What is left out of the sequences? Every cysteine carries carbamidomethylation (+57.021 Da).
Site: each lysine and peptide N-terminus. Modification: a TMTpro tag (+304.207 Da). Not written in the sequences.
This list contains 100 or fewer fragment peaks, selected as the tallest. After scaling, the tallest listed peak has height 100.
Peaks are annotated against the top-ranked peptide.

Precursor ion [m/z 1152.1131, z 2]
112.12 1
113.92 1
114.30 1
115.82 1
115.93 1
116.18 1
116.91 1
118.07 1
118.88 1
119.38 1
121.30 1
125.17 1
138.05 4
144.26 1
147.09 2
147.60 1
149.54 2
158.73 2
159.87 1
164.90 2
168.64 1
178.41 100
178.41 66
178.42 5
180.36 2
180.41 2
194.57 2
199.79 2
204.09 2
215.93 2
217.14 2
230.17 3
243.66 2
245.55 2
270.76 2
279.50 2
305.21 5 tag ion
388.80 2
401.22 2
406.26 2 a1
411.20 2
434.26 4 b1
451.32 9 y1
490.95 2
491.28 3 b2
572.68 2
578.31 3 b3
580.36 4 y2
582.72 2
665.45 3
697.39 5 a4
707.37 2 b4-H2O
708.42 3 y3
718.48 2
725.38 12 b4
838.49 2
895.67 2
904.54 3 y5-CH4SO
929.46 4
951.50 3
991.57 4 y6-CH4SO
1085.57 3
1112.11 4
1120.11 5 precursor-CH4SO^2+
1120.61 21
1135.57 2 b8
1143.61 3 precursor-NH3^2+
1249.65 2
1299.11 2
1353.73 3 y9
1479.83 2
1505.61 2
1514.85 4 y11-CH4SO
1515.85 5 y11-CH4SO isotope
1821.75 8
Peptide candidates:
* EGSFPQGQLSM[Oxidation]LQEK, probability 0.90
Mods: oxidation on M11
Calculated monoisotopic mass: 2302.2124 Da
Mass error: -0.3 ppm
Cleavages seen: 9 of 14
Taxon: Homo sapiens

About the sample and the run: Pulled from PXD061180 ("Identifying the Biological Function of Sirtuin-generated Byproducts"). The sample analysed here came from Homo sapiens. Digestion: trypsin. Fragmentation: HCD; instrument: Orbitrap Fusion Lumos.